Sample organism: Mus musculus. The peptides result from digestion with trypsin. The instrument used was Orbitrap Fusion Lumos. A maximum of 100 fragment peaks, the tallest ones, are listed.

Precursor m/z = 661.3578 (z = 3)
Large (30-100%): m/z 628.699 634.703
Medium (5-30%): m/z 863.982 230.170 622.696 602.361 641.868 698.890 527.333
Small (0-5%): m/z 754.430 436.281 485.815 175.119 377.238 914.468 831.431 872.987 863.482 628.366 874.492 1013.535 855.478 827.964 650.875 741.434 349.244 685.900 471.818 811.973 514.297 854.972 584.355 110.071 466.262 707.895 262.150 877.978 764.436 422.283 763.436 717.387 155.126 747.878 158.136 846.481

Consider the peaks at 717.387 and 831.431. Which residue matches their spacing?
A residue mass of 114.043, that of asparagine (N), matches the observed gap of 114.044.

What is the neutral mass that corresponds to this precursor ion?
1981.052 Da, from (m/z − 1.00728) × 3.

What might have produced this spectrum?
(+229.16)-FHK(+229.16)VT(+79.97)NDNLLSR
Assignment confidence: 0.99

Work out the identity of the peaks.
m/z 175.119: y1
m/z 262.150: y2
m/z 602.361: y5
m/z 717.387: y6
m/z 831.431: y7
m/z 377.238: b1
m/z 514.297: b2
m/z 436.281: b3²⁺
m/z 485.815: b4²⁺
m/z 747.878: b8²⁺
m/z 584.355: y5-H2O
m/z 914.468: y8-H3PO4
m/z 1013.535: y9-H3PO4
m/z 685.900: y10-H3PO4²⁺
m/z 754.430: y11-H3PO4²⁺
m/z 527.333: b5-H3PO4²⁺
m/z 641.868: b7-H3PO4²⁺
m/z 698.890: b8-H3PO4²⁺
m/z 811.973: b10-H3PO4²⁺
m/z 349.244: a1
m/z 628.699: precursor-H3PO4³⁺
m/z 110.071: imm H
m/z 230.170: cleaved tag

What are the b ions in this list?
b1, b2, b3, b4 and b8.

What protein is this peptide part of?
Titin (Ttn, A2ASS6), residues 18552 to 18563.

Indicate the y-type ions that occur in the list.
y1, y2, y5, y6 and y7.

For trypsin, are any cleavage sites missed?
1 missed: after K3.